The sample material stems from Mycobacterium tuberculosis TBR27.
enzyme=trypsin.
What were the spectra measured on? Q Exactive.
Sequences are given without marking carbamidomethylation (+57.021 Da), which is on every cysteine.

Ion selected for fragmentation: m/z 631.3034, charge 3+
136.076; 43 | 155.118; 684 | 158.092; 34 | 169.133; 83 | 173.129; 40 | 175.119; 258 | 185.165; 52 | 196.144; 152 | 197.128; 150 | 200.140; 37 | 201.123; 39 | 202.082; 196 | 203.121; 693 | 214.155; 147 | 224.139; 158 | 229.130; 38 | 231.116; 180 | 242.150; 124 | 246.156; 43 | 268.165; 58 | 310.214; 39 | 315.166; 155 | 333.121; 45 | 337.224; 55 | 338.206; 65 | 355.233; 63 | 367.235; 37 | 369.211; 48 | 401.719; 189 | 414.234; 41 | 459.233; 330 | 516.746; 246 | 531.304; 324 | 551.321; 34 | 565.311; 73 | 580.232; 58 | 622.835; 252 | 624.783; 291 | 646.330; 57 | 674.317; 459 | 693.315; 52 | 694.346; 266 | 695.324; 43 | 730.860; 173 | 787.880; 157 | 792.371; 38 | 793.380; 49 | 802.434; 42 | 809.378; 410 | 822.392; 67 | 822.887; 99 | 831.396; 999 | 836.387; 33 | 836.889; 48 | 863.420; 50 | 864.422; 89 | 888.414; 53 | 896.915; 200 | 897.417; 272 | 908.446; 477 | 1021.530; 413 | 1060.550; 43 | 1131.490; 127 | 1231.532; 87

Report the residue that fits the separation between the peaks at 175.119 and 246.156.
Delta = 71.037; match: alanine (A) (residue mass 71.037).

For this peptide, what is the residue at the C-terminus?
R, that is, arginine.

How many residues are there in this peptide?
16 residues long.

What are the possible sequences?
VMSNLVTDDDRDWVAR
Confidence: almost certain

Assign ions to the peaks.
y1-NH3 158.09 | VT-CO internal 173.13 | y1 175.12 | VT internal 201.12 | SN internal 202.08 | a2 203.12 | y2-NH3 229.13 | b2 231.12 | y2 246.16 | SNL internal 315.17 | MSN internal 333.12 | y6++ 401.72 | SNLV internal 414.23 | y7++ 459.23 | y8++ 516.75 | y4 531.30 | y10++ 624.78 | y5 646.33 | y11++ 674.32 | y12++ 730.86 | y13++ 787.88 | y6 802.43 | y14-H2O++ 822.39 | y14-NH3++ 822.89 | y14++ 831.40 | y15++ 896.92 | y15++ 13C 897.42 | y10-NH3 1231.53
Another precursor seems to contribute: QLIVDENLYR/2 at m/z 631.84, with b2 242.15 | b3 355.23 | y4 565.31 | y5 694.35 | y6 809.38 | y7 908.45 | y8 1021.53